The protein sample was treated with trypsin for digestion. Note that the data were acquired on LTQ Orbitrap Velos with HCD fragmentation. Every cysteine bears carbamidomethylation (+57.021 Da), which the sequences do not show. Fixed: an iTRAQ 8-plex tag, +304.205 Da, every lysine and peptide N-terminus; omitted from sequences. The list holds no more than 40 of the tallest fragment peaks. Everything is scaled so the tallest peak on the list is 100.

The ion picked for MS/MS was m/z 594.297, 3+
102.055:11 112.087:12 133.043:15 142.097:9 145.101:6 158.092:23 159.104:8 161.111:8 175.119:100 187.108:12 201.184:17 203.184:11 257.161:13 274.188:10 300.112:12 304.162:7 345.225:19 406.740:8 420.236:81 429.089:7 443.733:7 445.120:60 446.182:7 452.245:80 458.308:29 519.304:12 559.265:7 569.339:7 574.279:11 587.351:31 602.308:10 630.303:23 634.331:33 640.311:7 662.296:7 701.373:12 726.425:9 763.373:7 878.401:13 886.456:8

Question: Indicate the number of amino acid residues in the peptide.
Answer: Number of residues: 12.

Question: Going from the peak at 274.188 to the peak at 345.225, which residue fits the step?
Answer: The distance between the peaks is 71.037, which fits the residue mass of alanine (A), 71.037.

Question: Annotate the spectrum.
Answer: 175.12: y1 | 274.19: y2 | 345.23: y3 | 458.31: y4 | 587.35: y5 | 452.25: y7++ | 574.28: y9++ | 420.24: b1 | 519.30: b2 | 634.33: b3 | 763.37: b4 | 878.40: b5 | 662.30: b8++ | 158.09: y1-NH3 | 257.16: y2-NH3 | 569.34: y5-H2O | 726.43: y6-NH3 | 886.46: y7-NH3 | 443.73: y7-NH3++ | 446.18: int CRE | 559.27: int CREL | 102.06: immonium E | 112.09: immonium R-NH3 | 133.04: immonium C(cam)

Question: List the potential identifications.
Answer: DVDEDCRELAVR
Chance of being right: 99%